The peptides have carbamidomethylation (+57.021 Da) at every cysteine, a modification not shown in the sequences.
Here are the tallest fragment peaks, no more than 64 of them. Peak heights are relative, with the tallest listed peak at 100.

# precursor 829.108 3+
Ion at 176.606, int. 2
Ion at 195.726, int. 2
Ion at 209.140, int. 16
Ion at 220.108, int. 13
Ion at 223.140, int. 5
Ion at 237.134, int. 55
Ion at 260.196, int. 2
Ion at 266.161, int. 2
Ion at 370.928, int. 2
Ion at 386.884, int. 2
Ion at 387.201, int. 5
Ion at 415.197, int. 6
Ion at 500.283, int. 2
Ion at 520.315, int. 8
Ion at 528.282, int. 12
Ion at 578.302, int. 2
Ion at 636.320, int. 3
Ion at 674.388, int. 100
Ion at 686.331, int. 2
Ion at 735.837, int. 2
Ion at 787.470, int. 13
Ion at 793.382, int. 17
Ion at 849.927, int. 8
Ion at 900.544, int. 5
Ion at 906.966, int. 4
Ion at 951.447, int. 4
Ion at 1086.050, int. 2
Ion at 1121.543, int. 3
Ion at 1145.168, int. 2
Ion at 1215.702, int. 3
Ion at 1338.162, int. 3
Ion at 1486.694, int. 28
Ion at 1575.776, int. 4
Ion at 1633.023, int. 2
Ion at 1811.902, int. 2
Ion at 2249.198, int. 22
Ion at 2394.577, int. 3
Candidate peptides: {"VHKYERDNIDTDVIIPGPYLK": "99%"}
Chemical formula: C113H177N29O34 | Monoisotopic mass: 2484.3013 Da | Explained intensity: 83% | Backbone bonds with an ion: 11 of 20 | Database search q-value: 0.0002 | Organism: Nitrososphaera viennensis | Order not fixed by the main ion series: V1-H2, K3-Y4, E5-I9, P16-G17, P18-Y19, L20-K21
What each peak is: 674.388 y6, 237.134 b2, 1486.694 b12, 2249.198 y19, 793.382 b13^2+, 209.140 a2, 787.470 y7, 528.282 b4, 520.315 y4, 849.927 b14^2+, 415.197 internal PGPY, 900.544 y8, 1215.702 y11, 578.302 b9^2+, 1811.902 b15, 266.161 internal HK, 686.331 b11^2+, 260.196 y2

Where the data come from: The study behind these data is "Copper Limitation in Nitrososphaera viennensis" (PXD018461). The sample was taken from Nitrososphaera viennensis EN76. Sample conditions: strain: EN76; material: cells; treatment: copper limitation (TETA chelator); time: 13 days; extract: TRIzol protein extract. Peptides were produced with trypsin as the protease. Spectra were acquired on Q Exactive Plus. Processing: isotope clusters collapsed and converted to charge 1; other peaks left as measured.